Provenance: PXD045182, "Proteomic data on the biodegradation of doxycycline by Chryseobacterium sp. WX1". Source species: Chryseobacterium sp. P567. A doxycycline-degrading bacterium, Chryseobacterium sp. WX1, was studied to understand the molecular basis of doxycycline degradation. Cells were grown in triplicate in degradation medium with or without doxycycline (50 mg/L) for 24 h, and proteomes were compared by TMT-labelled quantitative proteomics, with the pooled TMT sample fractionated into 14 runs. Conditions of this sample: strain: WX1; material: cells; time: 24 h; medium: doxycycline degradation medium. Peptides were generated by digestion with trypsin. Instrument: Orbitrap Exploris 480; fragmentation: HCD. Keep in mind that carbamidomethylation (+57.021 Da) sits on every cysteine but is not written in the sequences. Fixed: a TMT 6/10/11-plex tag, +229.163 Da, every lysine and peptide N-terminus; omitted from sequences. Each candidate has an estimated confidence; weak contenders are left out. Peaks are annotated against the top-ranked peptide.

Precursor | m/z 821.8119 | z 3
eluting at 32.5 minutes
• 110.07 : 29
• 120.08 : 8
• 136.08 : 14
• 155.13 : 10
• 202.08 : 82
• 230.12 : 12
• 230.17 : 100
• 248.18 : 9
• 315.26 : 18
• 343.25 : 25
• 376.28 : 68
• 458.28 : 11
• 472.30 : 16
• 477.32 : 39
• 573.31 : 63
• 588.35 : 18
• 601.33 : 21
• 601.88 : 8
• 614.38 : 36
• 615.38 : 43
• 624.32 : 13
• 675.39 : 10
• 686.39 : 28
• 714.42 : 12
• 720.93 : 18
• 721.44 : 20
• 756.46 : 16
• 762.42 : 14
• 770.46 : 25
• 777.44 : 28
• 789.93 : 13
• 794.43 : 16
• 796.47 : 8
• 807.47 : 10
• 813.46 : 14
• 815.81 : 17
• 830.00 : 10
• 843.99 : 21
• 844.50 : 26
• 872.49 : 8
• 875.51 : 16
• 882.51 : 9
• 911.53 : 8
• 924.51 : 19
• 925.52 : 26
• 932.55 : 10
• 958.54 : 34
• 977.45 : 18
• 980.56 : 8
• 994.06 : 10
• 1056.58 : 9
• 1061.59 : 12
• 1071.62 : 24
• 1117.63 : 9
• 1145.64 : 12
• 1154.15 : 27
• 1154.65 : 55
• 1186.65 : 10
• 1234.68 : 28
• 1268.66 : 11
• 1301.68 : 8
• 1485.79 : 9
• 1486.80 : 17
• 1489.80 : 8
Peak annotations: 376.28: y1 +K, 477.32: y2 +T, 614.38: y3 +H, 777.44: y4 +Y, 924.51: y5 +F, 1234.68: y8 +PNV, 796.47: y9^2 +K, 875.51: y11^2 +GT, 343.25: b1 +L, 472.30: b2 +E, 601.33: b3 +E, 714.42: b4 +I, 872.49: b6 +GT, 615.38: b7^2 +K, 720.93: b9^2 +PN, 770.46: b10^2 +V, 843.99: b11^2 +F, 925.52: b12^2 +Y, 994.06: b13^2 +H, 315.26: a1, 844.50: a6, 815.81: parent-H2O^3, 110.07: imm. H, 120.08: imm. F, 136.08: imm. Y, 230.17: tag ion, 721.44: b9^2 13C
Sequence: LEEIGTKPNVFYHTK
Match probability: 0.99
Mods: only the fixed ones; Cleavages seen: 12 of 14; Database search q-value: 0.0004; Observed mass: 2462.414 Da; Order taken from the database: G5-T6, P8-N9